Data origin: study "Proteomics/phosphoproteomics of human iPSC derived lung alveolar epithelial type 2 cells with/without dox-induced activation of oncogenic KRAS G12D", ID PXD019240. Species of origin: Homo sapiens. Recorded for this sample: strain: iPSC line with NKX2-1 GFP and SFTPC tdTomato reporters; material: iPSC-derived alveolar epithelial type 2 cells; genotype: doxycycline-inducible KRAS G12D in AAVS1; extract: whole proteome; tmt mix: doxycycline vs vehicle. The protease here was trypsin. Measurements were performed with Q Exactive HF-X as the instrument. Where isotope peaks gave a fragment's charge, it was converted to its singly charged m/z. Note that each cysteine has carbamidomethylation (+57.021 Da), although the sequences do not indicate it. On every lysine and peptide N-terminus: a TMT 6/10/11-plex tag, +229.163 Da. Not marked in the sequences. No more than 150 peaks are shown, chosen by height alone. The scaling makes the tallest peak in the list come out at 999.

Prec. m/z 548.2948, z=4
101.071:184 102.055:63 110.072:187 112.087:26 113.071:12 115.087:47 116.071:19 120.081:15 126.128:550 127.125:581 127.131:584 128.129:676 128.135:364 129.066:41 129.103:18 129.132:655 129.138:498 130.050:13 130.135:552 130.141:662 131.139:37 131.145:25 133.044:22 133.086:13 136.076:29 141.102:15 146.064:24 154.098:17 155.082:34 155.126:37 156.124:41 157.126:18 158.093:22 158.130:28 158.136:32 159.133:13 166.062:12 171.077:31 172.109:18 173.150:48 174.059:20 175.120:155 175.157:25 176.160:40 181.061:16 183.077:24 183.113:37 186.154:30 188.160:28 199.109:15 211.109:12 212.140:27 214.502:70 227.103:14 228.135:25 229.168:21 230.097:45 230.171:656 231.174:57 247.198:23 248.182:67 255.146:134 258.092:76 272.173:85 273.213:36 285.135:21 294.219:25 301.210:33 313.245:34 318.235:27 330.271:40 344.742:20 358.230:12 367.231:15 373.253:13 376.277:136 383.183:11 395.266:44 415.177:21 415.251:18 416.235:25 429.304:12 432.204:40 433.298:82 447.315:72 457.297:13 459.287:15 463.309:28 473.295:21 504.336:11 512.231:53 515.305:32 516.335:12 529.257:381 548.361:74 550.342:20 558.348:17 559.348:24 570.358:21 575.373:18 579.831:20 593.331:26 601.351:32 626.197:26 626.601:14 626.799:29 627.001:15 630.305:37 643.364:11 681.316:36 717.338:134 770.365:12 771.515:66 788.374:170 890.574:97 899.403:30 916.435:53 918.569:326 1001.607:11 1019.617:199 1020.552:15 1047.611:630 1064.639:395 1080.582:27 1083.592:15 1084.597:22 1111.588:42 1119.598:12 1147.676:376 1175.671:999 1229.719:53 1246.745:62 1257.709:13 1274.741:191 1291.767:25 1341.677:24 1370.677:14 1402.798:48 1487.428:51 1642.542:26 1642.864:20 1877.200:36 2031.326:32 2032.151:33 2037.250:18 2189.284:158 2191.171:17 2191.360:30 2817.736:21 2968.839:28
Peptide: KTTEEQVQASTPCPR 99%
Mods: only the fixed ones
Molecular formula: C86[13C]8H158N24[15N]2O31S
Mass error: -0.7 ppm
Intensity explained: 76%
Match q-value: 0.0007
Species: Homo sapiens
Peak labels:
ion	m/z
immonium Q	101.071
immonium E	102.055
immonium R-NH3	112.087
reporter	126.128
reporter	127.125
reporter	127.131
reporter	128.129
reporter	128.135
reporter	129.132
reporter	129.138
reporter	130.135
reporter	130.141
reporter	131.139
reporter	131.145
immonium C(cam)	133.044
y1-NH3	158.093
y1	175.120
int. TP	199.109
int. QV	228.135
int. PC-CO	230.097
intact tag	230.171
intact tag iso1	231.174
y2-NH3	255.146
int. PC	258.092
y2	272.173
b1++	294.219
b2++	344.742
b3++	395.266
y3-NH3	415.177
y3	432.204
y4-NH3	512.231
b5-H2O++	515.305
y4	529.257
b6-NH3++	579.831
y5	630.305
y6	717.338
y7-H2O	770.365
b3-H2O	771.515
y7	788.374
a4	890.574
y8-NH3	899.403
y8	916.435
b4	918.569
a5	1019.617
b5	1047.611
a6	1147.676
b6	1175.671
a7	1246.745
b7-NH3	1257.709
b7	1274.741
b8	1402.798